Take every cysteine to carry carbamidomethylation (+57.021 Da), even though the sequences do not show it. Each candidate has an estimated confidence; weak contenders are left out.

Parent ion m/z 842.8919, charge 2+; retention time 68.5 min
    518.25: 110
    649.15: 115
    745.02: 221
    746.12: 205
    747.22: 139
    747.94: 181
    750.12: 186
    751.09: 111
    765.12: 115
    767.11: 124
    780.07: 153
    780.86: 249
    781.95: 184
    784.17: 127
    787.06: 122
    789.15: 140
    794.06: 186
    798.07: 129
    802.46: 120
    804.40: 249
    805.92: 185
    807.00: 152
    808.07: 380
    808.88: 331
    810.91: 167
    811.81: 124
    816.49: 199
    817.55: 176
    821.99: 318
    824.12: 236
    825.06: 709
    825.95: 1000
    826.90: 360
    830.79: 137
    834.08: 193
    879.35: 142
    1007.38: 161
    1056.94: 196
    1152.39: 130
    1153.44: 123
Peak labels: {"y8": 804.40, "y11 +CGM": 1152.39, "precursor-H2O(2+)": 834.08}
Match: FASQVCGMDVLGTSGR (prob. 0.60)
Neutral mass: 1683.769 Da

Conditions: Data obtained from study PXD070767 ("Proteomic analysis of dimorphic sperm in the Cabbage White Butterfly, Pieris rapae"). The sample under study is from Pieris rapae rapae. Sperm from ejaculatory duct separated by panning in PBS with protease inhibitor, pelleted; tryptic peptides on 50 cm PepMap C18, 240 min gradient, Orbitrap Fusion Lumos DDA positive mode, CID MS2; label-free quantification in Proteome Discoverer 2.4. The sample: health: wild-caught adult male. The digesting enzyme was trypsin. Acquisition: CID on Orbitrap Fusion Lumos. Expect fragment mass errors of up to 0.5 m/z.